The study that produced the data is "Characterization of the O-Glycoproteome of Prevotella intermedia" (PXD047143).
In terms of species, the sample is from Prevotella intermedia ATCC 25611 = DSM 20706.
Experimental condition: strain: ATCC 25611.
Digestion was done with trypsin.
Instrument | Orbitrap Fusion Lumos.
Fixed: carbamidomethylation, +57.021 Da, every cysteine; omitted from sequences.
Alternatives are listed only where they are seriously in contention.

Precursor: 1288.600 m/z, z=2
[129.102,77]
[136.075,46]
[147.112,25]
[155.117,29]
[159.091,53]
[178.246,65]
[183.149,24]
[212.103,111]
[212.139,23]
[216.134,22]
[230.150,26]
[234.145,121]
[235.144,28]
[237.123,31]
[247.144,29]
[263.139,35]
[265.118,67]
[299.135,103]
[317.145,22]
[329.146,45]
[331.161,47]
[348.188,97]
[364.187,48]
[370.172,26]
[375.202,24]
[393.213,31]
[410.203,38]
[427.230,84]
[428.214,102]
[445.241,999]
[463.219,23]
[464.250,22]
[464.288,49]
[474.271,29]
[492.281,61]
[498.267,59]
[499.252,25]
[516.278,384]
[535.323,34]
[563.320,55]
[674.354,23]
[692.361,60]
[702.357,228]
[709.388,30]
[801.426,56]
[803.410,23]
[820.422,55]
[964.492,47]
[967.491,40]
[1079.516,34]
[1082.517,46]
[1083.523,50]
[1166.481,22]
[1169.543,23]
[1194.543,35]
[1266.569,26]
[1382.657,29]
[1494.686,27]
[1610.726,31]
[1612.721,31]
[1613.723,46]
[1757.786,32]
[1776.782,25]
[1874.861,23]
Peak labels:
y_1 147.112
y_2 234.145
y_3 348.188
y_4 445.241
y_5 516.278
y_6 702.357
y_7 801.426
y_8 964.492
y_9 1079.516
y_10 1194.543
y_13 1494.686
b_2 230.150
b_3 393.213
b_4 492.281
b_5 563.320
b_6 692.361
b_7 820.422
b_8 967.491
b_9 1082.517
b_10 1169.543
b_12 1382.657
b_14 1612.721
b_16 1874.861
y_1-H2O 129.102
y_2-H2O 216.134
y_3-NH3 331.161
y_4-H2O 427.230
y_4-NH3 428.214
y_5-H2O 498.267
y_5-NH3 499.252
b_2-H2O 212.139
b_3-H2O 375.202
b_4-H2O 474.271
b_6-H2O 674.354
b_11-NH3 1266.569
a_4 464.288
a_5 535.323
internal PN 212.103
internal YV-CO 235.144
internal TY-CO 237.123
internal YV 263.139
internal TY 265.118
internal PNS 299.135
internal AEQ 329.146
internal TYV 364.187
internal APNS 370.172
internal YVAE 463.219
imm(Y) 136.075
imm(W) 159.091
b_9 isotope 1083.523
b_14 isotope 1613.723
Putative peptide: KTYVAEQFDSNVDDYVWAPNSK (99%)
Modifications: none
Monoisotopic mass: 2575.1867 Da
Intensity explained: 91%
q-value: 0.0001
Neutral mass: 2575.185 Da
Residues whose order the peaks leave open: K1-T2, N11-V12